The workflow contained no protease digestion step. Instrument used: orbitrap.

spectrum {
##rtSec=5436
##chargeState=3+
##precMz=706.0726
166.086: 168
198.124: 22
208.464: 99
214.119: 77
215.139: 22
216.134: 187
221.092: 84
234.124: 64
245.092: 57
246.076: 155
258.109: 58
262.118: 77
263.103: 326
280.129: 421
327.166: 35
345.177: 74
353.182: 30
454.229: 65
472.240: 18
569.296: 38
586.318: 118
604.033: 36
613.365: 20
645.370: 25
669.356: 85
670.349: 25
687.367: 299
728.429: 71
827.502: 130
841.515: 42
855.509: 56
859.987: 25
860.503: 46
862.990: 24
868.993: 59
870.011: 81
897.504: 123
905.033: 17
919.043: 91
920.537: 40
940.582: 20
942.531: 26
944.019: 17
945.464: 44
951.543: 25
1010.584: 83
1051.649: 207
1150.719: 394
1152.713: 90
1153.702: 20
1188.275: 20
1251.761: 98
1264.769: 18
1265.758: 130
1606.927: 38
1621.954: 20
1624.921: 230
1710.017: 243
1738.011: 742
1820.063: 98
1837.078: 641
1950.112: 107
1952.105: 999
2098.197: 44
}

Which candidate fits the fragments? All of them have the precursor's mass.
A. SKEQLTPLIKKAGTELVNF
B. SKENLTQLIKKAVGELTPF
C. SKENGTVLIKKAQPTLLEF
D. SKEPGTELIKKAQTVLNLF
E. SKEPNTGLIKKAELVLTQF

A fits best. Matching b and y ions: 12 for A, 3 for B, 4 for C, 3 for D and 3 for E.

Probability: 0.99
Labelled peaks: 166.086 = y1, 198.124 = b2-H2O, 214.119 = internal VN, 215.139 = internal LT, 216.134 = b2, 258.109 = internal EQ, 262.118 = y2-H2O, 263.103 = y2-NH3, 280.129 = y2, 327.166 = b3-H2O, 345.177 = b3, 472.240 = internal EQLT, 569.296 = b5-NH3, 586.318 = b5, 669.356 = b6-H2O, 687.367 = b6, 860.503 = b16-H2O++, 897.504 = b8, 919.043 = b17++, 942.531 = y17-NH3++, 1010.584 = b9, 1606.927 = b15-H2O, 1624.921 = b15, 1710.017 = a16, 1738.011 = b16, 1820.063 = b17-NH3, 1837.078 = b17